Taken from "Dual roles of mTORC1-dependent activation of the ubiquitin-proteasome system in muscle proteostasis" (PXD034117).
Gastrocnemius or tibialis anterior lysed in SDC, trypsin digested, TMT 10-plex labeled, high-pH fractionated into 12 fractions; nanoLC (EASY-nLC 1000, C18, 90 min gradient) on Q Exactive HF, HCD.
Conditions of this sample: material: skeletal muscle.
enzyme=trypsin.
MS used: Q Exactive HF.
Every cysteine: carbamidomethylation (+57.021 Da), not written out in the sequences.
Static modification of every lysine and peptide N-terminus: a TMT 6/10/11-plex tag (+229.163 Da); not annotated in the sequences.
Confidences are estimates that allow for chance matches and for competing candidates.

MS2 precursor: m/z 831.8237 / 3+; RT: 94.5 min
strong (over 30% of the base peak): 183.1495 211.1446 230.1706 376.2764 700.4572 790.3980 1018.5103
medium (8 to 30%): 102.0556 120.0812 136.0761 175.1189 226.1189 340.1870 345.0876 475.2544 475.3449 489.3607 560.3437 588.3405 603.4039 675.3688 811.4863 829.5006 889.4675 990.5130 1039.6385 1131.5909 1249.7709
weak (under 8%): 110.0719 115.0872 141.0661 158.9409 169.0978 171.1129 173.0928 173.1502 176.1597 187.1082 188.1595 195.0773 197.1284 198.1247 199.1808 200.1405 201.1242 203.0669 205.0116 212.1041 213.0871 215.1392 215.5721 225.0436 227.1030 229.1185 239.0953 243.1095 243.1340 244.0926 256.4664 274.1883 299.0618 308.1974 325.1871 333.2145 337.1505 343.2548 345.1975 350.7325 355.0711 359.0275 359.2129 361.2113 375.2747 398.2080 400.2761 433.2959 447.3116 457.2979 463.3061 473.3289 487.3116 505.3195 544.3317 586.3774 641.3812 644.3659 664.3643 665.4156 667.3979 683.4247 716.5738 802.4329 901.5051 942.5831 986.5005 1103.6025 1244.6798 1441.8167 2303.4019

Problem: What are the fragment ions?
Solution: 102.0556 -> imm. E, 183.1495 -> internal-IP-CO, 198.1247 -> internal-PQ-CO, 201.1242 -> internal-LS, 203.0669 -> internal-SD, 211.1446 -> internal-IP, 215.1392 -> internal-EL-CO, 226.1189 -> internal-PQ, 227.1030 -> internal-EP, 229.1185 -> internal-VE, 230.1706 -> tag ion, 243.1340 -> internal-EL, 308.1974 -> internal-PLP, 325.1871 -> internal-PQV, 333.2145 -> a1+, 340.1870 -> internal-PLE, 350.7325 -> y4++, 361.2113 -> b1+, 376.2764 -> y1+, 475.2544 -> b2+, 475.3449 -> y2+, 560.3437 -> a3+, 586.3774 -> y3-NH3+, 588.3405 -> b3+, 603.4039 -> y3+, 664.3643 -> internal-PLEPQV, 675.3688 -> b4+, 683.4247 -> y4-NH3+, 700.4572 -> y4+, 790.3980 -> b5+, 811.4863 -> y5-H2O+, 829.5006 -> y5+, 889.4675 -> b6+, 942.5831 -> y6+, 990.5130 -> a7+, 1018.5103 -> b7+, 1039.6385 -> y7+, 1103.6025 -> a8+, 1131.5909 -> b8+, 1244.6798 -> b9+, 1249.7709 -> y9+

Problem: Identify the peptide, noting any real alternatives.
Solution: MNLSDVELIPLPLEPQVK
Estimated confidence: very strong

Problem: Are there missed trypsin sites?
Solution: Count: 0.

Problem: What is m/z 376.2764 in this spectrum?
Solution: m/z 376.2764 is assigned as y1+, that is, the last residue (K), charge 1+.

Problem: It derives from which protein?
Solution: Phosphatidylinositol 3-kinase catalytic subunit type 3 (Pik3c3, Q6PF93), residues 583 to 600.

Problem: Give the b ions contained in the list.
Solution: b1, b2, b3, b4, b5, b6, b7, b8 and b9.